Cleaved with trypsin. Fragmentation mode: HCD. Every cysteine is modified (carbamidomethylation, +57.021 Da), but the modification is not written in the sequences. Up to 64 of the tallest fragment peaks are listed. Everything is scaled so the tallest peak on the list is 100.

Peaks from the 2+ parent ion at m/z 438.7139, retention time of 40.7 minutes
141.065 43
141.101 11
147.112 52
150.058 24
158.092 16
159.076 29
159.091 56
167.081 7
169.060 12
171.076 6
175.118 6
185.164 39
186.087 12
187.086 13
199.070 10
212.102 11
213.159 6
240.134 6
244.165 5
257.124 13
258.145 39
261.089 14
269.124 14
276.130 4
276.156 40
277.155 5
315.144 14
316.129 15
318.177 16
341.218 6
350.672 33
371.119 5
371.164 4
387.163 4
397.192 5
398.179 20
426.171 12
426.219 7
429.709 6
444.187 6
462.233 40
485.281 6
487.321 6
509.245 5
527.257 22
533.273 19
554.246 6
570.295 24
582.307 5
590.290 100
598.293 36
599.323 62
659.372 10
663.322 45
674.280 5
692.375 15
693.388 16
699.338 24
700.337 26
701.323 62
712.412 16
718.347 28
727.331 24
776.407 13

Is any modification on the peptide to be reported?
No.

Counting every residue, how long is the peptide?
Peptide length = 8 residues.

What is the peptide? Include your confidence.
GTQGAWEK
Estimated confidence: 0.99

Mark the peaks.
b2-H2O at 141.065; y1 at 147.112; QG-CO internal at 158.092; b2 at 159.076; immonium W at 159.091; QG internal at 186.087; QGA internal at 257.124; y2-H2O at 258.145; b3-H2O at 269.124; y2 at 276.156; GAW internal at 315.144; WE internal at 316.129; y6-H2O++ at 350.672; AWE internal at 387.163; prec-H2O++ at 429.709; GAWE internal at 444.187; y3 at 462.233; y4 at 533.273; y5 at 590.290; y6-H2O at 700.337; y6-NH3 at 701.323; y6 at 718.347

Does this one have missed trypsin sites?
No missed sites.

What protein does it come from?
Alkylphosphonate ABC tranporter (phoD, Q6MPJ4, Bdellovibrio bacteriovorus), residues 199 to 206.

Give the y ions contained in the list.
y1, y2, y3, y4, y5 and y6.